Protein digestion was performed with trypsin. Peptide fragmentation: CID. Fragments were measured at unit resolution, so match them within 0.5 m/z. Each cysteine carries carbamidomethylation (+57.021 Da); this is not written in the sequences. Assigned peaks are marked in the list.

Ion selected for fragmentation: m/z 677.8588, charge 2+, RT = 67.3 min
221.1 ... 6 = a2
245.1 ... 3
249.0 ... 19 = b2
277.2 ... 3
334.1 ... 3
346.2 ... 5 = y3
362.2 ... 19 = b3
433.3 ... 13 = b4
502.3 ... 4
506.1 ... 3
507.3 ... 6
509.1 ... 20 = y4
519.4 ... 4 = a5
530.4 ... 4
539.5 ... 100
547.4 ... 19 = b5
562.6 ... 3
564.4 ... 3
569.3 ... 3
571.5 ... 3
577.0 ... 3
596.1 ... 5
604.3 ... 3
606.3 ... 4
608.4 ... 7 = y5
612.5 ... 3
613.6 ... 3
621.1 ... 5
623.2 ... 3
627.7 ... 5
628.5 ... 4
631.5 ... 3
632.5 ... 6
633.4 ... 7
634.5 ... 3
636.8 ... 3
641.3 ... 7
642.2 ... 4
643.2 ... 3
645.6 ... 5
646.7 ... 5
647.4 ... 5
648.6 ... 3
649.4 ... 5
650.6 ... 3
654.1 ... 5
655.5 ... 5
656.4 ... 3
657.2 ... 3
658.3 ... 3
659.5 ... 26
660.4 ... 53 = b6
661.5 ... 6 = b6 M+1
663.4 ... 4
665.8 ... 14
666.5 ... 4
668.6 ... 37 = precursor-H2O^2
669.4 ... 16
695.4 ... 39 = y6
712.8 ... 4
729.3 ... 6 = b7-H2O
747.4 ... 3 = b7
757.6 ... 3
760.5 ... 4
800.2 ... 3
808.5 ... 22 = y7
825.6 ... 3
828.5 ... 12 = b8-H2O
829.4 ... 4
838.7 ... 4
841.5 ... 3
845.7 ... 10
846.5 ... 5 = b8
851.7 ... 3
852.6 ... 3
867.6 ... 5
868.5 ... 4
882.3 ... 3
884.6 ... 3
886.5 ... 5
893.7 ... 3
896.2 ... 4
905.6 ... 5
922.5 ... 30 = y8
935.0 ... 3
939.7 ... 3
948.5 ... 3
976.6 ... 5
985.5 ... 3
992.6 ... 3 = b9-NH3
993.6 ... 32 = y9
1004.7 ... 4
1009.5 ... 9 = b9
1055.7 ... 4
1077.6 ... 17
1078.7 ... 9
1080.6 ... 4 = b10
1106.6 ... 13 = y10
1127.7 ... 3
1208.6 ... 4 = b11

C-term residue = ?
It is lysine (K).

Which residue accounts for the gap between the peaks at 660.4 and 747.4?
Difference 87.0, in line with serine (S) (residue mass 87.0).

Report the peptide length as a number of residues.
12 residues in total.

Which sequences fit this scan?
(-17.03)-QHIANLSVYAQK - confident

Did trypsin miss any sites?
No, none.

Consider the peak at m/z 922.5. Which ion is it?
That peak, m/z 922.5, is y8: the last 8 residues (NLSVYAQK), charge 1+.

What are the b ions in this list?
b2, b3, b4, b5, b6, b7, b8, b9, b10 and b11.